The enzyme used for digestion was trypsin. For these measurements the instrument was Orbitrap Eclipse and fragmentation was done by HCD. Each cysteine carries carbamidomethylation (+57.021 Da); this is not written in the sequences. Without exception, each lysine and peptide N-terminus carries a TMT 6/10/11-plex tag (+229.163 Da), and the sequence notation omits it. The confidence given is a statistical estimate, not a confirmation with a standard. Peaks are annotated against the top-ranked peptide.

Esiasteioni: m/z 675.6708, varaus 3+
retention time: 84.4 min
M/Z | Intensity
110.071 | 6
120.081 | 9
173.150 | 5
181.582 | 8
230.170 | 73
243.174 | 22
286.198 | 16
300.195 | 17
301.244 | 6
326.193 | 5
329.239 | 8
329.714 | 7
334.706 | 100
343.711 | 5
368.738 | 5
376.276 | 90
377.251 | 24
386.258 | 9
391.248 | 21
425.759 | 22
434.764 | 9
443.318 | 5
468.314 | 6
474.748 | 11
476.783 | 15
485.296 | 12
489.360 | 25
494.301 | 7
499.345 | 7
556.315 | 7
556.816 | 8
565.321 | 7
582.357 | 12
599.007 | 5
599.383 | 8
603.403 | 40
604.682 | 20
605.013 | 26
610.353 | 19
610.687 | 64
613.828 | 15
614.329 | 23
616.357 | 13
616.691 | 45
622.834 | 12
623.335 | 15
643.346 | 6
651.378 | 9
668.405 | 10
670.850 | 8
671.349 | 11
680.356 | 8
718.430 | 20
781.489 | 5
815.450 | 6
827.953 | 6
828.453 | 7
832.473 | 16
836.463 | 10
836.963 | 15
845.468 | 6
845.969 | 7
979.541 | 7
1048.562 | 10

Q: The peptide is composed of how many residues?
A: Residue count: 12.

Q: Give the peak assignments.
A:
y1: 376.276
y2: 489.360
y3: 603.403
y4: 718.430
y5: 832.473
y6: 979.541
b1: 329.239
b2^2+: 243.174
b3: 599.383
b3^2+: 300.195
y5-NH3: 815.450
y7-H3PO4: 1048.562
b2-NH3: 468.314
b3-NH3: 582.357
b4-H3PO4: 668.405
b4-H3PO4^2+: 334.706
b5-H3PO4: 781.489
b5-H3PO4^2+: 391.248
b6-H3PO4^2+: 474.748
a1: 301.244
F immonium: 120.081
intact tag: 230.170

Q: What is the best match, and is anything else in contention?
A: VRNS(ph)IS(ph)FNDNIK, probability 99%

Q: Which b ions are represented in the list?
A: b1, b2 and b3.